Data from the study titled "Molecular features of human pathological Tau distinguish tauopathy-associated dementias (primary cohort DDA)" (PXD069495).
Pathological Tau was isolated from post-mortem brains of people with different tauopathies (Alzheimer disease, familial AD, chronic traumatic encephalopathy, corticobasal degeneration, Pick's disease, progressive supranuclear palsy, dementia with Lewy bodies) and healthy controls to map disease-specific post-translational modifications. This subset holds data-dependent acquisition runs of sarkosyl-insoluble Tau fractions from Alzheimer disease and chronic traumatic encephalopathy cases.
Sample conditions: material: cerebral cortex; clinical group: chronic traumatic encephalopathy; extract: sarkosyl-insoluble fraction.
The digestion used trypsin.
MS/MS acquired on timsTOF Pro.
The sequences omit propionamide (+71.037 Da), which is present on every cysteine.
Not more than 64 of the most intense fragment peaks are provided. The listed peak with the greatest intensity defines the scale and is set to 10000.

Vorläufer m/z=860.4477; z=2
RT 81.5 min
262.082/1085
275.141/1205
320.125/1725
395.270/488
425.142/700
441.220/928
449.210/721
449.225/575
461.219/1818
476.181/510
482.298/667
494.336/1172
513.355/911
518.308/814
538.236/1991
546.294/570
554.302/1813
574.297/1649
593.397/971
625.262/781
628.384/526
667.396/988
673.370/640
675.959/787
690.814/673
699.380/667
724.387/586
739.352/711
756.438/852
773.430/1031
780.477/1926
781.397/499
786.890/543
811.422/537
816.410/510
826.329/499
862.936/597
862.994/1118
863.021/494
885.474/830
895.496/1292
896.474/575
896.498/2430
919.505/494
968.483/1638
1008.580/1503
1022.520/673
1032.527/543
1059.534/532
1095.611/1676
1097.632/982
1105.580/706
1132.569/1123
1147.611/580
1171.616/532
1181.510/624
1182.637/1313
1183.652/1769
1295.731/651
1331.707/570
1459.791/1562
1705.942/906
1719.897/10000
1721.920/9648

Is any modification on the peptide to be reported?
No reportable modification.

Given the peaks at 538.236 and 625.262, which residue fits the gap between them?
The residue matching the gap of 87.026 is serine (S), residue mass 87.032.

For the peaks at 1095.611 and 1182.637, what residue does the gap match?
Observed difference: 87.026. Matching residue: serine (S). Residue mass: 87.032.

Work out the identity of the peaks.
b4 = 538.236, y6 = 780.477, y4 = 554.302, y9 = 1095.611, y8 = 1008.580, y10 = 1182.637, y7 = 895.496, b2 = 262.082, y5 = 667.396, y3 = 441.220, b5 = 625.262, b3 = 425.142, y11 = 1295.731

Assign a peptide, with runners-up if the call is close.
SCYLSSLDLLLEHR - 99%

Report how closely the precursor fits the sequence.
Referenced to the computed m/z of 860.4404, the error is +8.5 ppm.

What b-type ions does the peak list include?
b2, b3, b4 and b5.

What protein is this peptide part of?
ADP-ribose glycohydrolase MACROD1 (MACROD1, Q9BQ69), residues 245 to 258.